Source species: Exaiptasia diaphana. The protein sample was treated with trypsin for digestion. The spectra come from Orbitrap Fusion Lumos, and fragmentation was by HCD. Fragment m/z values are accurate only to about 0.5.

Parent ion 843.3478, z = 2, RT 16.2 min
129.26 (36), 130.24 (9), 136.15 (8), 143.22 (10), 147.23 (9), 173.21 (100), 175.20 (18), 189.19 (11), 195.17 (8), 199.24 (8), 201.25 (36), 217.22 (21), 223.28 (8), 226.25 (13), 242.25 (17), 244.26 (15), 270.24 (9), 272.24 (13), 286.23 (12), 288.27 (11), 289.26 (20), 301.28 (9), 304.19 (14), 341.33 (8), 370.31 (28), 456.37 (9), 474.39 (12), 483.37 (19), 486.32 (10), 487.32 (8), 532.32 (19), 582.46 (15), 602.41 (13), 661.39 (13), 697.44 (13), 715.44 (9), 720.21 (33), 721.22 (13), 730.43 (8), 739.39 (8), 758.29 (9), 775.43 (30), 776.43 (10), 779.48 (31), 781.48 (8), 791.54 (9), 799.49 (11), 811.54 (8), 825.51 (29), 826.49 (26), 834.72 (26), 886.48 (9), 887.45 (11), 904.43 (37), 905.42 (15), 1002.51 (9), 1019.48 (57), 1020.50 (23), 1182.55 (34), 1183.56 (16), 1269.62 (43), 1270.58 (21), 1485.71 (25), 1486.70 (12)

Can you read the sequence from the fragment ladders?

In neutral form, the 2+ precursor at m/z 843.3478 has a mass of 1684.681 Da.

Take water plus a proton (19.018) as the start and read the y series from the C-terminus:
y1 175.20: +156.18 = R
y2 289.26: +114.06 = N
y4 532.32: +243.06 = tentatively D + K/Q, or E + N, or G + W, or R + S, order unknown
y5 661.39: +129.07 = E
y6 775.43: +114.04 = N
y7 904.43: +129.00 = E
y8 1019.48: +115.05 = D
y9 1182.55: +163.07 = Y
y10 1269.62: +87.07 = S
y12 1485.71: +216.09 = tentatively D + T, or E + S, order unknown
From the last y ion to the whole peptide (MH+): 199.98 = tentatively A + E, or L/I + S, or T + V, order unknown

Take a proton (1.007) as the start and read the b series from the N-terminus:
b2 201.25: +200.24 = tentatively A + E, or L/I + S, or T + V, order unknown
b3 288.27: +87.02 = S

b 288.27 plus y 1269.62 differs from the neutral mass plus two protons by 128.81 = E

Putting the steps together: [200.24]SESYDENE[243.06]NR. This is not a full sequence.

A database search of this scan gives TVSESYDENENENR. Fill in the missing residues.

- TV: calculated 200.116, observed 200.24
- NE: calculated 243.086, observed 243.06
Its calculated mass is 1684.681 Da, and the precursor gives 1684.681.

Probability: 0.99
Assigned peaks: 175.20 y1 +R, 289.26 y2 +N, 532.32 y4 +NE, 661.39 y5 +E, 775.43 y6 +N, 904.43 y7 +E, 1019.48 y8 +D, 1182.55 y9 +Y, 1269.62 y10 +S, 1485.71 y12 +SE, 201.25 b2 +TV, 288.27 b3 +S, 272.24 y2-NH3, 758.29 y6-NH3, 886.48 y7-H2O, 887.45 y7-NH3, 270.24 b3-H2O, 486.32 b5-H2O, 173.21 a2, 834.72 p-H2O²⁺, 136.15 immonium Y, 776.43 y6 13C, 905.42 y7 13C, 1020.50 y8 13C, 1183.56 y9 13C, 1270.58 y10 13C, 1486.70 y12 13C